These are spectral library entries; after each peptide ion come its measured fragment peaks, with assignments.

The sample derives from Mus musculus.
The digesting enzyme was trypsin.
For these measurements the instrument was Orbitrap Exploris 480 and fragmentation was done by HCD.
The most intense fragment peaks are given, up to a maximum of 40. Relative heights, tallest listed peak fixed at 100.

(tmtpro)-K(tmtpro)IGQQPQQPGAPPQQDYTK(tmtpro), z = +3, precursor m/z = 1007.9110
BEGIN PEAKS
122.072=43
175.120=20
226.120=31 (internal QP)
230.172=29
233.182=22
305.216=20 (tag ion)
323.174=17 (internal PPQ)
354.179=20 (internal QQP)
451.323=48 (y1)
518.348=14 (b4++)
552.371=40 (y2)
566.260=22 (internal PPQQD)
568.880=13
582.378=79 (b5++)
605.309=21
640.848=100 (y8++)
666.323=15
680.935=25
694.933=29 (b7++)
695.435=44 (b7++ isotope)
703.447=14
703.946=24
715.436=32 (y3)
737.521=25 (b1)
744.965=21
758.963=63 (b8++)
766.449=20
830.463=23 (y4)
850.607=25 (b2)
959.525=16
976.484=17
1035.687=19 (b4)
1086.581=14 (y6)
1125.567=17
1163.750=60 (b5)
1183.637=34 (y7)
1209.554=14
1280.688=73 (y8)
1505.805=17 (y11)
1506.805=24 (y11 isotope)
END PEAKS
Assignment confidence: 0.99